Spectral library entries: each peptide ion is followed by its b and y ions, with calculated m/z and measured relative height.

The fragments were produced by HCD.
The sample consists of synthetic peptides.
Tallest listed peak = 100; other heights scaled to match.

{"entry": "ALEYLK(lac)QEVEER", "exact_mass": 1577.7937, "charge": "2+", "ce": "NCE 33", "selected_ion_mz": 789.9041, "productMz": [1394.6798, 1275.6467, 1265.6372, 1146.6041, 1102.5739, 1047.5356, 989.4898, 790.4345, 789.3737, 661.3151, 638.3270, 590.3184, 551.7906, 532.2725, 495.2485, 477.2344, 433.2041, 314.1711, 304.1616, 185.1284, 175.1190], "I": [24, 5, 53, 1, 63, 1, 100, 6, 57, 27, 1, 4, 3, 19, 7, 12, 17, 35, 21, 52, 23], "assignment": ["y10", "b10", "y9", "b9", "y8", "b8", "y7", "b6", "y6", "y5", "b10++", "b5", "y8++", "y4", "y7++", "b4", "y3", "b3", "y2", "b2", "y1"]}

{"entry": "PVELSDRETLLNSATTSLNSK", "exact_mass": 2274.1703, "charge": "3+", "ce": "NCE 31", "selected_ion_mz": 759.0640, "productMz": [1525.7856, 1367.7166, 1253.6736, 1140.5895, 1135.5953, 1089.5660, 1040.0319, 1027.5055, 1022.5113, 975.5106, 964.5022, 918.9685, 908.4683, 875.4525, 821.4363, 797.4152, 750.3992, 727.8779, 684.3619, 675.3672, 649.3515, 627.3405, 570.7984, 548.3038, 526.2871, 514.2563, 463.7325, 461.2718, 439.2551, 411.2218, 348.1878, 326.1711, 325.1794, 234.1448, 197.1284, 147.1128], "I": [3, 4, 26, 51, 20, 48, 83, 25, 37, 30, 3, 21, 32, 5, 27, 4, 63, 17, 25, 26, 26, 13, 20, 50, 24, 57, 8, 31, 28, 7, 36, 62, 1, 34, 100, 39], "assignment": ["b14", "b12", "b11", "b10", "y11", "y20++", "y19++", "b9", "y10", "y18++", "b18++", "y17++", "y9", "y16++", "y8", "b7", "y7", "b13++", "b12++", "y13++", "y6", "b11++", "b10++", "y5", "b5", "b9++", "b8++", "y4", "b4", "y8++", "y3", "b3", "y6++", "y2", "b2", "y1"]}

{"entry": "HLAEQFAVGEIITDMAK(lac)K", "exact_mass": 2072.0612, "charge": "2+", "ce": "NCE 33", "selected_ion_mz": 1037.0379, "productMz": [1822.9255, 1524.7693, 1347.7189, 1276.6818, 1195.6106, 1177.6133, 1082.5265, 991.5493, 896.4625, 863.9271, 797.3940, 765.3811, 726.3569, 664.3334, 579.2885, 549.3065, 451.2299, 418.2660, 347.2289, 322.1874, 251.1503, 147.1128], "I": [15, 19, 27, 25, 23, 49, 40, 37, 38, 10, 37, 46, 25, 17, 17, 33, 25, 31, 46, 26, 100, 26], "assignment": ["y16", "b14", "y12", "y11", "b11", "y10", "b10", "y8", "b8", "b16++", "b7", "y6", "b6", "y5", "b5", "y4", "b4", "y3", "y2", "b3", "b2", "y1"]}

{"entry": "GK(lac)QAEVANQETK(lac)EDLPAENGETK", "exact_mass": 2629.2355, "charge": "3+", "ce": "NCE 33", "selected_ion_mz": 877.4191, "productMz": [1503.7173, 1402.6697, 1228.5804, 1202.5536, 1127.5327, 1127.5271, 1073.5110, 998.4902, 958.4840, 845.4000, 756.3887, 748.3472, 685.3515, 677.3101, 586.2831, 548.2675, 457.2405, 434.2245, 423.2036, 386.2034, 258.1448, 248.1605, 147.1128], "I": [5, 6, 3, 16, 3, 3, 17, 4, 15, 100, 6, 11, 11, 13, 9, 15, 12, 7, 23, 14, 22, 9, 9], "assignment": ["y13", "y12", "b11", "y11", "b10", "b20++", "y10", "b9", "y9", "y8", "b7", "y7", "b6", "y6", "b5", "y5", "b4", "y4", "y8++", "b3", "b2", "y2", "y1"]}

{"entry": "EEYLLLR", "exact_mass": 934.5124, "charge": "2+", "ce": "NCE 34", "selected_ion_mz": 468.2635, "productMz": [806.4771, 677.4344, 514.3712, 401.2871, 288.2030, 259.0925, 257.6892, 175.1190], "I": [6, 76, 71, 100, 48, 18, 3, 48], "assignment": ["y6", "y5", "y4", "y3", "y2", "b2", "y4++", "y1"]}

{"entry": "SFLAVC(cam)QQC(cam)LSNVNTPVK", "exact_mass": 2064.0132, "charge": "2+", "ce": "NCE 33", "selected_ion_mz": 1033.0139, "productMz": [1547.7305, 1387.6998, 1259.6412, 1131.5826, 971.5520, 858.4680, 558.3246, 486.2797, 444.2816, 419.2289, 348.1918, 343.2340, 235.1077, 147.1128], "I": [30, 19, 31, 25, 19, 37, 34, 16, 18, 61, 100, 62, 73, 32], "assignment": ["y13", "y12", "y11", "y10", "y9", "y8", "y5", "y9++", "y4", "b4", "b3", "y3", "b2", "y1"]}

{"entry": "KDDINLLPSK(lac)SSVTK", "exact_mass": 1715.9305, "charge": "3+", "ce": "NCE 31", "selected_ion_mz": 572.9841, "productMz": [909.5040, 905.4938, 812.4512, 808.4411, 737.4116, 721.4091, 699.3672, 642.3457, 586.2831, 521.2930, 472.2402, 453.2505, 434.2609, 359.1561, 350.1872, 347.2289, 293.6452, 248.1605, 244.1292, 236.6237, 147.1128], "I": [1, 100, 14, 9, 7, 8, 75, 1, 28, 8, 18, 25, 11, 6, 8, 3, 5, 3, 8, 1, 31], "assignment": ["b8", "y8", "b7", "y7", "y13++", "y6", "b6", "b11++", "b5", "y5", "b4", "y8++", "y4", "b3", "b6++", "y3", "b5++", "y2", "b2", "b4++", "y1"]}

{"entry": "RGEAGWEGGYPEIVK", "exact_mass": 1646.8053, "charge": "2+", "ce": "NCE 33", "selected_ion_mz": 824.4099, "productMz": [1501.7070, 1402.6385, 1289.5546, 1234.6102, 1160.5120, 1063.4592, 991.5095, 900.3959, 862.4669, 843.3744, 805.4454, 786.3529, 748.4240, 701.8229, 657.3104, 645.2809, 585.3607, 580.7596, 532.2332, 488.3079, 471.2310, 450.7016, 414.2096, 393.6801, 359.2653, 343.1725, 246.1812, 214.1299, 147.1128], "I": [15, 28, 100, 1, 2, 99, 2, 38, 3, 5, 1, 16, 2, 1, 6, 5, 25, 4, 7, 2, 3, 5, 3, 1, 13, 4, 38, 1, 37], "assignment": ["b14", "b13", "b12", "y11", "b11", "b10", "y9", "b9", "y8", "b8", "y7", "b7", "y6", "b13++", "b6", "b12++", "y5", "b11++", "b10++", "y4", "b5", "b9++", "b4", "b7++", "y3", "b3", "y2", "b2", "y1"]}

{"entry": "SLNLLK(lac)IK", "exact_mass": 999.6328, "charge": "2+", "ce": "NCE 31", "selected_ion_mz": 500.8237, "productMz": [854.5346, 800.5240, 686.4811, 573.3970, 541.3344, 460.3130, 457.3077, 428.2504, 400.7657, 371.2289, 315.1663, 260.1969, 201.1234, 147.1128], "I": [1, 100, 31, 57, 16, 41, 2, 2, 1, 9, 25, 10, 56, 16], "assignment": ["b7", "y6", "y5", "y4", "b5", "y3", "y7++", "b4", "y6++", "b6++", "b3", "y2", "b2", "y1"]}